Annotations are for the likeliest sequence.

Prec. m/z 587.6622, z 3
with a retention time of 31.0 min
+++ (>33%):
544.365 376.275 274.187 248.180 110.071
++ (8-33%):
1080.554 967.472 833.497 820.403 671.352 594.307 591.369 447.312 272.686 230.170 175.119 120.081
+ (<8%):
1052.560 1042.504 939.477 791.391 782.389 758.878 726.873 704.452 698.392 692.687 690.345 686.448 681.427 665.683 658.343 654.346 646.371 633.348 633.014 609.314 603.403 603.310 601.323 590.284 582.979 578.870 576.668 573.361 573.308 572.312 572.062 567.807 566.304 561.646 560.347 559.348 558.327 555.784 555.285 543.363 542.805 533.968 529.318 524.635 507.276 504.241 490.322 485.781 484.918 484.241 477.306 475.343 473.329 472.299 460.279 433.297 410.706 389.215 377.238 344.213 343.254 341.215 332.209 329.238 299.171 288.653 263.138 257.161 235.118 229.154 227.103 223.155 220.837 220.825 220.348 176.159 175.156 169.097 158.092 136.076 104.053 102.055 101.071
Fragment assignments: 376.275 y1 +K(+229.16), 447.312 y2 +A, 544.365 y3 +P, 272.686 y3^2+, 681.427 y4 +H, 341.215 y4^2+, 344.213 b1 +(+229.16)-N, 507.276 b2 +Y, 594.307 b3 +S, 820.403 b5 +PE, 967.472 b6 +F, 1080.554 b7 +L, 609.314 b8^2+ +H, 939.477 a6, 1052.560 a7, 169.097 int. PA, 227.103 int. PE, 235.118 int. HP, 102.055 imm(E), 110.071 imm(H), 120.081 imm(F), 136.076 imm(Y), 230.170 cleaved tag
Proposed peptides:
1) (+229.16)-NYSPEFLHPAK(+229.16) - very strong
Theoretical neutral mass: 1759.9663 Da
Precursor error: -0.9 ppm

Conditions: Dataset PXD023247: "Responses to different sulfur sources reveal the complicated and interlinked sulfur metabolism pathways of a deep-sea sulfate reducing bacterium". The sample material stems from Oceanidesulfovibrio marinus. Conditions of this sample: run type: fraction series; strain: CS1; material: cells. Digested with trypsin. Precursors were fragmented using HCD; instrument: Q Exactive Plus.